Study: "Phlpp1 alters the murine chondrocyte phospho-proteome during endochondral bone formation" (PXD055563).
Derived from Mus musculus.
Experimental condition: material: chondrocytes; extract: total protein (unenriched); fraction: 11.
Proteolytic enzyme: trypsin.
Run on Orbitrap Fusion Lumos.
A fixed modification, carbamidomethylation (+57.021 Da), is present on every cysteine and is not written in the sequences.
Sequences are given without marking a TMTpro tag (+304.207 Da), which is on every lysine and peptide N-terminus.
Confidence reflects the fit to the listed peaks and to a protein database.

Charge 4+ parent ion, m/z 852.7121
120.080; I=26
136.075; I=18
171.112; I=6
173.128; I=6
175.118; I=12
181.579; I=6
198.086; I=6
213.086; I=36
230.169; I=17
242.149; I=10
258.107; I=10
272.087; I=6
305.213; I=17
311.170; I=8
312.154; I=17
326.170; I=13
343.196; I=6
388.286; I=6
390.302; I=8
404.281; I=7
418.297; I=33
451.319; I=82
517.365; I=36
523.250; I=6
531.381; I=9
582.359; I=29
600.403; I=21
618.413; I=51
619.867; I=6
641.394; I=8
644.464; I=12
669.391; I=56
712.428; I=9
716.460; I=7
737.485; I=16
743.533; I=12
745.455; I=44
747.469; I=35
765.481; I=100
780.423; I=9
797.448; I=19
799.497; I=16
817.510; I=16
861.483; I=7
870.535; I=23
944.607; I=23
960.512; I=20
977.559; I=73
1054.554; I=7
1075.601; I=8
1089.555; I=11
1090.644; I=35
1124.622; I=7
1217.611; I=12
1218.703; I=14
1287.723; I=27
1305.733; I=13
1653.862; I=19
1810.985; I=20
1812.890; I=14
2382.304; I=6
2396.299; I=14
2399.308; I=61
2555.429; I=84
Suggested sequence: LVTFPDLQSLSDSVVATIQEYQSMK
Estimated probability: 0.99
Other candidates: nothing close
Precursor mass error: +0.1 ppm
Intensity explained: 61%
Cleavages seen: 15 of 24
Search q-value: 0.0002
From protein: Nesprin-3 (Syne3, Q4FZC9)
Location: 402-426
Species: Mus musculus
Order taken from the database: P5-D6, L10-I18
Peak labels: 451.319: y1, 582.359: y2, 669.391: y3, 797.448: y4, 960.512: y5, 1089.555: y6, 1217.611: y7, 418.297: b1, 517.365: b2, 618.413: b3, 765.481: b4, 977.559: b6, 1090.644: b7, 1218.703: b8, 1305.733: b9, 780.423: y4-NH3, 600.403: b3-H2O, 747.469: b4-H2O, 1287.723: b9-H2O, 390.302: a1, 737.485: a4, 171.112: int(VA), 213.086: int(PD), 242.149: int(LQ), 258.107: int(QE), 326.170: int(PDL), 343.196: int(TIQ), 120.080: Imm-F, 136.075: Imm-Y, 305.213: cleaved tag